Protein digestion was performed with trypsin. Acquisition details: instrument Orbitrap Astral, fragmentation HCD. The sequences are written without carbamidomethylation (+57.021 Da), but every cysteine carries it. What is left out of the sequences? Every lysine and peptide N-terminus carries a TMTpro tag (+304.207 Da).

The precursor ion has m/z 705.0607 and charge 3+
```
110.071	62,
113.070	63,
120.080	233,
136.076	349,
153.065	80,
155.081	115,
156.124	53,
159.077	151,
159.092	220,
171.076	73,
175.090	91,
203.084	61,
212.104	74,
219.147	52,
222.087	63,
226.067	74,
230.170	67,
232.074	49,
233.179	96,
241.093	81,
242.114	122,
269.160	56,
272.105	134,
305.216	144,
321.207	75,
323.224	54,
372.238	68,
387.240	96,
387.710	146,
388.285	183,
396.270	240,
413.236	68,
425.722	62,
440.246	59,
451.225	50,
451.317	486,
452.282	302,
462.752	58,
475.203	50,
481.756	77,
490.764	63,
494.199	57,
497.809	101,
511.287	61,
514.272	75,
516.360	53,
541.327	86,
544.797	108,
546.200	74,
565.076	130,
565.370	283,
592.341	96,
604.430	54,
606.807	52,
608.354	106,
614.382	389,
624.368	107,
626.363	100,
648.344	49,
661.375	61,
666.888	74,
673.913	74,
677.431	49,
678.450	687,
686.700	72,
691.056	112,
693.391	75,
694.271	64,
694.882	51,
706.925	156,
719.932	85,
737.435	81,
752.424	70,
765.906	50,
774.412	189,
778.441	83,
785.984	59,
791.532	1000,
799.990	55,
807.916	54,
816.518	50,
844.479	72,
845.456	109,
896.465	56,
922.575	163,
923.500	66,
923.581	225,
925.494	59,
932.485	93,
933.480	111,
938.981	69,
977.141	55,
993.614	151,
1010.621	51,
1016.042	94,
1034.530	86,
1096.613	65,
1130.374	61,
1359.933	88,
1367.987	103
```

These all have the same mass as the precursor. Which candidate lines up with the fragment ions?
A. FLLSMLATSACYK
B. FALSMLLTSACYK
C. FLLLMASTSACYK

C, that is, FLLLMASTSACYK.

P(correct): 0.99
Peak labels: 120.080: immonium F; 136.076: immonium Y; 305.216: cleaved tag; 387.710: y3^2; 451.317: y1; 452.282: b1; 565.370: b2; 614.382: y2; 678.450: b3; 765.906: y11-18^2; 774.412: y3; 791.532: b4; 845.456: y4; 922.575: b5; 932.485: y5; 993.614: b6